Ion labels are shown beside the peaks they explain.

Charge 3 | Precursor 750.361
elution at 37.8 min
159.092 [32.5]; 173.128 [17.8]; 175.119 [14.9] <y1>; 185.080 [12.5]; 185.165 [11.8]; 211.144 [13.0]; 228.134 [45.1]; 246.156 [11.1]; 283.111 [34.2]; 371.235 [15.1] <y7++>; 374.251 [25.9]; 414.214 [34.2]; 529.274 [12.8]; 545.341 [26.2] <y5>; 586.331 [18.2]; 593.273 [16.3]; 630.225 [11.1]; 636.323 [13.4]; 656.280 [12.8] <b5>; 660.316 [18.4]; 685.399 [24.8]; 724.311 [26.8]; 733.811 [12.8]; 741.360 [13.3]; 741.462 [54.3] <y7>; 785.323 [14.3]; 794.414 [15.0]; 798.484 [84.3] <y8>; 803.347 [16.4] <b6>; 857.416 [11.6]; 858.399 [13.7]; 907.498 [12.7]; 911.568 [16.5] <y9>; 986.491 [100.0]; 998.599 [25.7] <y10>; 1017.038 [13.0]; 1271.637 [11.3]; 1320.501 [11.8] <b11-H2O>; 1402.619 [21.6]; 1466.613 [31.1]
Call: EHQNFFGM(ox)DESLGPVAVSLR
Est. probability: 90%
Molecular formula: C98H149N27O32S; Cleavages seen: 8 of 19; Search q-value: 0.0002; Protein match: Signal-induced proliferation-associated protein 1 (SIPA1, Q96FS4); Neutral mass: 2248.061 Da; Order not fixed by the main ion series: E1-F5, G7-E10, P14-V15, A16-L19

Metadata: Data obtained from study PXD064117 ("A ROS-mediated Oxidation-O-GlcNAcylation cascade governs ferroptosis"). Origin (species): Homo sapiens. FOXK2 immunoprecipitates digested by S-Trap with trypsin/LysC; OGT gel bands in-gel trypsin digested, C8 ZipTip cleanup. nanoAcquity UPLC C18 nanoLC on Orbitrap Fusion Lumos; HCD-product-dependent EThcD for FOXK2, HCD for OGT. Sample details: material: gel band of OGT protein; extract: SDS-PAGE in-gel trypsin digest. The sample was digested using trypsin. Mass spectrometer Orbitrap Fusion Lumos, fragmentation HCD.